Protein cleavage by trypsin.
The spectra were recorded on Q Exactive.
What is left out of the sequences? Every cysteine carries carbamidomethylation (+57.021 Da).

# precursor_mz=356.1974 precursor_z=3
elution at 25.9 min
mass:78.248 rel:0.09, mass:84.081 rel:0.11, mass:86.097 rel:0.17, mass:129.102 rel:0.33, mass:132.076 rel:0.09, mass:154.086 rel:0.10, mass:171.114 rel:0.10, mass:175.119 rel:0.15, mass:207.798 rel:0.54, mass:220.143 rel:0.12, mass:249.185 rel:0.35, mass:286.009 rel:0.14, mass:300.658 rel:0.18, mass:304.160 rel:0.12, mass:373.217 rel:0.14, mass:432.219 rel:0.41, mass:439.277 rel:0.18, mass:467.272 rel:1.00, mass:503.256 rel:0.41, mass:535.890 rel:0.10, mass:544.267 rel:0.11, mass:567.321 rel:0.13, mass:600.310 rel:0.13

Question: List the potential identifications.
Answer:
1) AARPAPAQER, probability 99%

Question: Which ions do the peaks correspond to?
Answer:
m/z 175.119: y1
m/z 300.658: y5^2
m/z 304.160: y2
m/z 432.219: y3
m/z 439.277: a5
m/z 467.272: b5
m/z 503.256: y4
m/z 600.310: y5

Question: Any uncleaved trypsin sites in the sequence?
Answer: Count: 0.

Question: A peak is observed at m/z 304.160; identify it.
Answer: m/z 304.160 = y2; the last 2 residues (ER), charge 1+.

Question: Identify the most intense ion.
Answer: Ion b5 is the peak at m/z 467.272: the first 5 residues (AARPA), charge 1+.

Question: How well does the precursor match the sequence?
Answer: Referenced to the computed m/z of 356.1966, the error is +2.3 ppm.